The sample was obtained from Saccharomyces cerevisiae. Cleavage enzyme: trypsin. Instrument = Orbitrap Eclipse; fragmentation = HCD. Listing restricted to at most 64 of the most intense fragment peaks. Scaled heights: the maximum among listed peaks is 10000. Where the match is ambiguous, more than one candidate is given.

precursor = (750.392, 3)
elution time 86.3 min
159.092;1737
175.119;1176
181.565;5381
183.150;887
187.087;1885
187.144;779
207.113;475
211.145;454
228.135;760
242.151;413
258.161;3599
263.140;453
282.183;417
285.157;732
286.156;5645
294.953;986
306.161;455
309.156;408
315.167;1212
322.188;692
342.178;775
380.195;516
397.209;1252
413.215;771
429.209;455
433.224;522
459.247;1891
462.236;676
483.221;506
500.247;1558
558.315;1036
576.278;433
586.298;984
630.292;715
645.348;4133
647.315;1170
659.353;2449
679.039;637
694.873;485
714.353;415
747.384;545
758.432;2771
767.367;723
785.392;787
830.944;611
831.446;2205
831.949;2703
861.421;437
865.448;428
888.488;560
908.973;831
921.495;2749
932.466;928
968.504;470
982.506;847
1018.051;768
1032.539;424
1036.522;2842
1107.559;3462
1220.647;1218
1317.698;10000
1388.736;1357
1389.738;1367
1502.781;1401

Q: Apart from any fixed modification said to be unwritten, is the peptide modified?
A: Yes, acetylation on K6.

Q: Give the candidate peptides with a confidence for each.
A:
* VWFSGK(ac)NAPLADYLSVHFR (confidence 0.99)

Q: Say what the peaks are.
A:
159.092,imm. W
175.119,y1
183.150,PL-CO internal
211.145,PL internal
228.135,GK(ac) internal
258.161,a2
282.183,APL internal
285.157,K(ac)N internal
286.156,b2
315.167,SGK(ac) internal
322.188,y2
342.178,GK(ac)N internal
397.209,PLAD internal
413.215,GK(ac)NA internal
429.209,SGK(ac)N internal
433.224,b3
459.247,y3
462.236,FSGK(ac) internal
558.315,y4
645.348,y5
659.353,y11²⁺
694.873,y12²⁺
747.384,b6
758.432,y6
861.421,b7
865.448,y15²⁺
908.973,y16²⁺
921.495,y7
932.466,b8
982.506,y17²⁺
1036.522,y8
1107.559,y9
1220.647,y10
1317.698,y11
1388.736,y12
1389.738,y12 iso1
1502.781,y13